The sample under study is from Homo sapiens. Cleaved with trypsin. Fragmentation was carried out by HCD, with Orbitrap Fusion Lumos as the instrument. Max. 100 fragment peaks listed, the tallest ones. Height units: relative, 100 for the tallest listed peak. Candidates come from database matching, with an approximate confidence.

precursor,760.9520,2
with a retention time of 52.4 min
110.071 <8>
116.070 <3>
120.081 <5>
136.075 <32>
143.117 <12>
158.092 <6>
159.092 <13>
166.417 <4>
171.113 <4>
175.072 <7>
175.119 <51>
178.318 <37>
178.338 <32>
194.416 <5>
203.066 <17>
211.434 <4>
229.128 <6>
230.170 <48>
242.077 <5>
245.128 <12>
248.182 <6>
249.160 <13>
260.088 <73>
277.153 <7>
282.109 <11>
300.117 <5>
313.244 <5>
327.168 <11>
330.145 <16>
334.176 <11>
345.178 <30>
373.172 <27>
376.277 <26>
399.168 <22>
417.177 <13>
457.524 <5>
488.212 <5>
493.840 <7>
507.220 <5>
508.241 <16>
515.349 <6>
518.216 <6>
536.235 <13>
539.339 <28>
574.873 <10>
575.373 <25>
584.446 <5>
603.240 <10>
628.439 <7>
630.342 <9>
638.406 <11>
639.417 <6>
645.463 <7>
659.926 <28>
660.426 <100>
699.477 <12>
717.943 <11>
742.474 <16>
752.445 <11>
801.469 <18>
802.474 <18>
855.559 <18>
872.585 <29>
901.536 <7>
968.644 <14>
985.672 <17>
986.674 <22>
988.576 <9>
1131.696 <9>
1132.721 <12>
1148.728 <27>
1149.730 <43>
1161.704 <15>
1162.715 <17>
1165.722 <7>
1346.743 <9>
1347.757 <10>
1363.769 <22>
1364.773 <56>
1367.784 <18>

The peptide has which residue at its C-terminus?
Arginine [R].

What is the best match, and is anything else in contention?
* SDGIYIINLK[TMT6plex]R	very high

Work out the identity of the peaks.
Imm-Y = 136.08; y1-NH3 = 158.09; a2 = 175.07; y1 = 175.12; b2 = 203.07; intact tag = 230.17; b3-H2O = 242.08; b3 = 260.09; GIY internal = 334.18; a4 = 345.18; b4 = 373.17; a5 = 508.24; y2-NH3 = 515.35; b5 = 536.24; y7++ = 574.87; y3-NH3 = 628.44; y3 = 645.46; y9++ = 659.93; y4-NH3 = 742.47; p-NH3++ = 752.45; y5-NH3 = 855.56; y5 = 872.59; y6-NH3 = 968.64; y6 = 985.67; y7 = 1148.73

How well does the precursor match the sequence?
Compared with the calculated m/z (760.9535), the error amounts to -2.0 ppm.